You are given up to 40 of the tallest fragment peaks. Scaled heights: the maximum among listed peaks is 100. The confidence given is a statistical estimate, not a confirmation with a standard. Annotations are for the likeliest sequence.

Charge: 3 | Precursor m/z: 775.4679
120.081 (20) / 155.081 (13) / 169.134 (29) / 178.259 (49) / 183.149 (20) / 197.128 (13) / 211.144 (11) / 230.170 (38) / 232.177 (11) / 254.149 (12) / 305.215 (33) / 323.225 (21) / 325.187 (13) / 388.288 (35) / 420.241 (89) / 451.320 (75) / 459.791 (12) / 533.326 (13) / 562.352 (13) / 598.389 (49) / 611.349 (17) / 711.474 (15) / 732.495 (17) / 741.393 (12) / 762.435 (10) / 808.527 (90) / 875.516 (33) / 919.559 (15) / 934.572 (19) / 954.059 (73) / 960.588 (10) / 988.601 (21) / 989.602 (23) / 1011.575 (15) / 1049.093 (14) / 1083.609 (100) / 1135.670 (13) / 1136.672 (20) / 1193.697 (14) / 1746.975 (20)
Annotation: 451.320 [y1 +K[TMTpro]], 598.389 [y2 +F], 711.474 [y3 +L], 808.527 [y4 +P], 875.516 [b5], 988.601 [b6 +I], 1135.670 [b7 +F], 919.559 [y5-NH3], 254.149 [GPV internal], 325.187 [PVQ internal], 762.435 [AK[TMTpro]EE internal], 120.081 [imm F], 305.215 [whole tag], 989.602 [b6 13C]
Best candidate: IAK[TMTpro]EEIFGPVQPLFK[TMTpro]
Match probability: 99%
Other candidates: n/a
Mods: a TMTpro tag on K3 and a TMTpro tag on K15 | Elemental formula: C99[13C]14H180N20[15N]4O27 | Monoisotopic mass: 2323.3801 Da | Mass error: +0.8 ppm | Backbone bonds with an ion: 7 of 14 | Protein match: Aldehyde dehydrogenase X, mitochondrial (Aldh1b1, Q9CZS1) | Position in protein: 414-428 | Residues whose order the peaks leave open: I1-E5, G8-Q11

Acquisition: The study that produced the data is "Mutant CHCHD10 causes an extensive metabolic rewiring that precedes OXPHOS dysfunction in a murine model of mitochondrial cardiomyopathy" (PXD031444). The sample derives from Mus musculus. Proteins were subjected to digestion with trypsin. The measurements used Orbitrap Fusion Lumos as the mass spectrometer and HCD for fragmentation.